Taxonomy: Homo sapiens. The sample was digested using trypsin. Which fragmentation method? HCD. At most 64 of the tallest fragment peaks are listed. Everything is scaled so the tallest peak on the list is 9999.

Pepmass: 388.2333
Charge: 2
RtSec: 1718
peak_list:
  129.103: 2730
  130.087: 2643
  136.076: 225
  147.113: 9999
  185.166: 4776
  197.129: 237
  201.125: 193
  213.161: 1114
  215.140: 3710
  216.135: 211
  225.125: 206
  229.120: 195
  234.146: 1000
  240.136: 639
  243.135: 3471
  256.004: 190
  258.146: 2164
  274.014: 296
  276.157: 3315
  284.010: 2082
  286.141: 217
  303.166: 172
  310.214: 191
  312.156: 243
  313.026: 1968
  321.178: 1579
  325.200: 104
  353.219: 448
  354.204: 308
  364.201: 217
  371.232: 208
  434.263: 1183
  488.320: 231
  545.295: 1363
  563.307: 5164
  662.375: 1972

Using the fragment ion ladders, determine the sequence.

Precursor record: m/z 388.2333 | charge 2+ | neutral mass 774.452 Da.

The y-ion series, read from the C-terminus, with a start of 19.018 (water plus a proton):
y1 147.113: +128.095 = K
y2 234.146: +87.033 = S
y3 321.178: +87.032 = S
y4 434.263: +113.085 = L/I
y5 563.307: +129.044 = maybe E
y6 662.375: +99.068 = V
Step from the last y ion to MH+: 113.08 = L/I

Partial sequence: LV<gap 129.044>LSSK. L is written for L/I.

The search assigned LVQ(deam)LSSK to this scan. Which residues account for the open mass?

129.044 Da is Q(deam), whose residues add up to 129.043.
Total: 774.449 Da calculated, 774.452 Da from the precursor.

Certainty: 99%
Peak assignments: 129.103 -> y1-H2O; 130.087 -> y1-NH3; 147.113 -> y1; 185.166 -> a2; 201.125 -> internal LS; 213.161 -> b2; 215.140 -> internal Q(deam)L-CO; 216.135 -> y2-H2O; 229.120 -> internal VQ(deam); 234.146 -> y2; 243.135 -> internal Q(deam)L; 303.166 -> y3-H2O; 321.178 -> y3; 434.263 -> y4; 545.295 -> y5-H2O; 563.307 -> y5; 662.375 -> y6